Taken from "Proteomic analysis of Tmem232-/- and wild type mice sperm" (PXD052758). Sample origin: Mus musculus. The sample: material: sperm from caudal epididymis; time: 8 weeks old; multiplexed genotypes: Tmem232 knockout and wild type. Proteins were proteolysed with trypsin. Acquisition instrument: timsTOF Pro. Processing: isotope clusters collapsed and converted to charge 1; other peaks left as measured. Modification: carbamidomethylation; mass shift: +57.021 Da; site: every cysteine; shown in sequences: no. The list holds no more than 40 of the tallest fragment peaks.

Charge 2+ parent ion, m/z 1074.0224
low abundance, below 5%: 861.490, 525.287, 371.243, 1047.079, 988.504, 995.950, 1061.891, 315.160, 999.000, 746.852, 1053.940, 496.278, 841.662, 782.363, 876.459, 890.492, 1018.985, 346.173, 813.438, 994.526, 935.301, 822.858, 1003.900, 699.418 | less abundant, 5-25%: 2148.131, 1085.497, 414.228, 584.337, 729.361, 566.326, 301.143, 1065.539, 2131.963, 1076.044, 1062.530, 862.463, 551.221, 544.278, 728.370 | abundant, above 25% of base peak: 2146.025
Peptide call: SVNIVALYSDGEGNPSPSQGR (0.90)
Mods: none
Molecular formula: C90H143N27O34
Monoisotopic mass: 2146.0291 Da
Precursor mass error: +0.5 ppm
Explained intensity: 22%
Source protein: Collagen alpha-1(XII) chain (Col12a1, Q60847)
Protein positions: 2003-2023
Organism: Mus musculus
Neutral mass: 2146.030 Da
Peptide ends: one end was not made by the enzyme
Explained peaks:
mz,ion
414.23,b4
496.28,b5-NH3
544.28,y5
566.33,b6-H2O
584.34,b6
728.37,y7
782.36,y15^2+
1062.53,b10
1085.50,y11